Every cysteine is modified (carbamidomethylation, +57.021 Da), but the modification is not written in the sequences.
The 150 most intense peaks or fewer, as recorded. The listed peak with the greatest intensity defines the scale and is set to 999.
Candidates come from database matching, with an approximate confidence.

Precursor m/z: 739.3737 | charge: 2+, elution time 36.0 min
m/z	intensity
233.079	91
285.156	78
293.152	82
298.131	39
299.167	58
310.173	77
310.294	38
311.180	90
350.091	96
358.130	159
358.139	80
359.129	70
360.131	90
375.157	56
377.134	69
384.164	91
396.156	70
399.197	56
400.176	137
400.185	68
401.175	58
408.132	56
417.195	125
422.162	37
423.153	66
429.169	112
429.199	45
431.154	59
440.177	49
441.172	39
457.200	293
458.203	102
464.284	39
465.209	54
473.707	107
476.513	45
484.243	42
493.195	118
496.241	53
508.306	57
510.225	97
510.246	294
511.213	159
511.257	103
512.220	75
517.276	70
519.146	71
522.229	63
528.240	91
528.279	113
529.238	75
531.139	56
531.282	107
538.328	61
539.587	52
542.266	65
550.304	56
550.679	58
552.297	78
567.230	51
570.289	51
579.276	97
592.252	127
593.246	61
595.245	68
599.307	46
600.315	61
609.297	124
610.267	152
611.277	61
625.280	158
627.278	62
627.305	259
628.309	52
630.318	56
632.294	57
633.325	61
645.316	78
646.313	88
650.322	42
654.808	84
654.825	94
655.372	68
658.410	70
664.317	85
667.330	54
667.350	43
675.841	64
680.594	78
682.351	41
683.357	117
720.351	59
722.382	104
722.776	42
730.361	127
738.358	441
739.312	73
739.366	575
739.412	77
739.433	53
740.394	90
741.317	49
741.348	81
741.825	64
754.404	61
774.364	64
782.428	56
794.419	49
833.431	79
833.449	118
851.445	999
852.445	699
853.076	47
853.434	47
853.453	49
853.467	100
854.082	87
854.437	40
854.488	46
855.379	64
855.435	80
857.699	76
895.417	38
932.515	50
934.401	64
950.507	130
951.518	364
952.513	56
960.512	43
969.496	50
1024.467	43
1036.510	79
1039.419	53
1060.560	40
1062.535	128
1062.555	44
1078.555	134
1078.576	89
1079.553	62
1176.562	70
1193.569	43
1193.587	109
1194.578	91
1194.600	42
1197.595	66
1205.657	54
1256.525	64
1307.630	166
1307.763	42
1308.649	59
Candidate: AVNDQVLLDAEYK [near certain]
Chemical formula: C65H104N16O23
Mass error: -8.9 ppm
Backbone bonds with an ion: 8 of 12
Precursor neutral mass: 1476.733 Da
Residues the ladder does not order: A1-V2, A10-E11, Y12-K13
Peak identities: 285.156 b3; 293.152 y2-NH3; 310.173 y2; 400.185 b4; 457.200 int VNDQ; 458.203 int VNDQ 13C; 510.225 b5-H2O; 510.246 y4; 511.213 b5-NH3; 512.220 b5-NH3 13C; 528.240 b5; 531.282 y9-NH3++; 599.307 a6; 609.297 b6-H2O; 610.267 b6-NH3; 625.280 y5; 627.305 b6; 628.309 b6 13C; 645.316 y11-H2O++; 720.351 y6-H2O; 722.382 b7-H2O; 730.361 parent-H2O++; 833.449 y7-H2O; 851.445 y7; 852.445 y7 13C; 853.453 y7 13C2; 853.467 b8; 932.515 y8-H2O; 950.507 y8; 1060.560 y9-H2O; 1078.576 y9; 1176.562 y10-NH3; 1193.587 y10; 1194.600 y10 13C; 1307.630 y11

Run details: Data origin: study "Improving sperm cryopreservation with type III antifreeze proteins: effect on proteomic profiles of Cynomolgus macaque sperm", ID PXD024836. Experimental condition: organism: Macaca fascicularis; material: sperm. The protein sample was treated with trypsin for digestion. The instrument in this experiment was timsTOF Pro.